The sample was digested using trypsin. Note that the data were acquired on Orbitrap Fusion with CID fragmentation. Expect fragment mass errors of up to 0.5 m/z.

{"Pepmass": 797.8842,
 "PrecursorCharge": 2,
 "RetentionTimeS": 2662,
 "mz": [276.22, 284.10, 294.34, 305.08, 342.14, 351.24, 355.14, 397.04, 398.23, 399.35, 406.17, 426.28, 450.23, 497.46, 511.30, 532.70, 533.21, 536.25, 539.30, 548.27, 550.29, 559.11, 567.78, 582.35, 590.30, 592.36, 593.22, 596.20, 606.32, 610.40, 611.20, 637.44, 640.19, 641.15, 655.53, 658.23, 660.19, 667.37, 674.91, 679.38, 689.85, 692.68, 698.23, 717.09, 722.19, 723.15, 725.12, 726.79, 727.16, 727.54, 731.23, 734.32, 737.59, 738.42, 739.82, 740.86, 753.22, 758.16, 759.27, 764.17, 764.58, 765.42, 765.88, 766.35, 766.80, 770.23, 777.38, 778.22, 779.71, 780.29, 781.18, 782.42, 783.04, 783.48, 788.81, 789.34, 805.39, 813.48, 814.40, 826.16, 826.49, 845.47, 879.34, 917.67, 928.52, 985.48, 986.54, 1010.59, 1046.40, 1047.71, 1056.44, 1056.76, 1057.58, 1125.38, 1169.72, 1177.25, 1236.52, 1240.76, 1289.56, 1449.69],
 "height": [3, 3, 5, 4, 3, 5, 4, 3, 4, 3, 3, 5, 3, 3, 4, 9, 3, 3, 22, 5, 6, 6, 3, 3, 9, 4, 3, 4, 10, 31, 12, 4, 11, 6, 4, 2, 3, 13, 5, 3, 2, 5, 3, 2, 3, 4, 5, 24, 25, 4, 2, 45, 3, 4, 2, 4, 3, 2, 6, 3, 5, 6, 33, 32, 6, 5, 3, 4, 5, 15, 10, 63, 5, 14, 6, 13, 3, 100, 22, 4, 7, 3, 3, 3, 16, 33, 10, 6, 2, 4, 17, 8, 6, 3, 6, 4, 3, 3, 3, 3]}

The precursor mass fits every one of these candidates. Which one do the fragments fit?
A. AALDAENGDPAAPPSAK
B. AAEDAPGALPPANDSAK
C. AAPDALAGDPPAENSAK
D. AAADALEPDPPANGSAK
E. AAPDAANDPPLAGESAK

Answer: C

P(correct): 99%
Annotated peaks: 548.27 = y5, 813.48 = y8, 928.52 = y9, 985.48 = y10, 1056.44 = y11, 1169.72 = y12, 1240.76 = y13, 727.16 = y15(2+), 355.14 = b4, 426.28 = b5, 539.30 = b6, 610.40 = b7, 667.37 = b8, 782.42 = b9, 1047.71 = b12, 592.36 = b7-H2O, 511.30 = a6, 582.35 = a7, 611.20 = b7 13C, 814.40 = y8 13C, 986.54 = y10 13C